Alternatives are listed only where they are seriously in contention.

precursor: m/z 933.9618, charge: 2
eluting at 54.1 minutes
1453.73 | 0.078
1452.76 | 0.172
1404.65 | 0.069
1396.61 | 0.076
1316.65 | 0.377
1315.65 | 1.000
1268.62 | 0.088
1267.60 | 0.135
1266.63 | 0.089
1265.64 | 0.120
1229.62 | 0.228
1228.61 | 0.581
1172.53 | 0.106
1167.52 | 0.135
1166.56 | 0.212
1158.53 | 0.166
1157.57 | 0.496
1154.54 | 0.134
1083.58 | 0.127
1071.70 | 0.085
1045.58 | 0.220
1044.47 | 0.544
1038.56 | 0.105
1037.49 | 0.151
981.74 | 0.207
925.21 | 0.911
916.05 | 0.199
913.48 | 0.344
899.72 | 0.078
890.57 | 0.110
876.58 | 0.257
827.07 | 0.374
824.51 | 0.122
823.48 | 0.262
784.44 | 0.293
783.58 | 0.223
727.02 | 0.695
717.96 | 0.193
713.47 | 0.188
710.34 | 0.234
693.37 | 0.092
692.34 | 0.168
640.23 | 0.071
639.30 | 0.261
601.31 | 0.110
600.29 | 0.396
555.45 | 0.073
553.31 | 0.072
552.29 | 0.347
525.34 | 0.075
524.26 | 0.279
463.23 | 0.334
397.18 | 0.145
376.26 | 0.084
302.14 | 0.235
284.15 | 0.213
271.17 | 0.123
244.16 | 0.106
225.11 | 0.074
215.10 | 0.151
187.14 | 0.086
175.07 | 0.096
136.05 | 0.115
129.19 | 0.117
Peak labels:
175.07,y1 +R
376.26,y4 +SGG
463.23,y5 +S
600.29,y6 +H
713.47,y7 +I
784.44,y8 +A
913.48,y9 +E
1044.47,y10 +M
1157.57,y11 +L
1228.61,y12 +A
1315.65,y13 +S
1452.76,y14 +H
727.02,y14^2
783.58,y15^2 +L
827.07,y16^2 +S
876.58,y17^2 +V
215.10,b2 +DV
302.14,b3 +S
552.29,b5 +LH
639.30,b6 +S
710.34,b7 +A
823.48,b8 +L
1083.58,b10 +ME
1154.54,b11 +A
1267.60,b12 +I
1404.65,b13 +H
271.17,y3-H2O
717.96,y14-H2O^2
284.15,b3-H2O
397.18,b4-H2O
692.34,b7-H2O
187.14,a2
524.26,a5
925.21,precursor-H2O^2
553.31,b5 isotope
601.31,y6 isotope
640.23,b6 isotope
693.37,b7-H2O isotope
824.51,b8 isotope
1045.58,y10 isotope
1158.53,y11 isotope
1229.62,y12 isotope
1268.62,b12 isotope
1316.65,y13 isotope
1453.73,y14 isotope
Peptide call: DVSLHSALMEAIHSSGGR (prob. 0.99)
PTMs: none | Calculated monoisotopic mass: 1865.9054 Da | Precursor error: +2.0 ppm | Intensity explained: 84% | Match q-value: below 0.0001 | Source protein: Protein cordon-bleu (Cobl, Q5NBX1) | Protein positions: 1182-1199 | Species: Mus musculus | Stretches of unproven order: S15-G17

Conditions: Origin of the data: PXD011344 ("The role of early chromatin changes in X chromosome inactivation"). This sample is of Mus musculus origin. Sample conditions: strain: TX1072 female embryonic stem cell line or derived clone; material: embryonic stem cell nuclear extract; extract: anti-FLAG immunoprecipitation, on-bead digest. Protease: trypsin. Peptides were fragmented with HCD and the spectra were recorded on Orbitrap Fusion. Fragment m/z values are accurate only to about 0.5.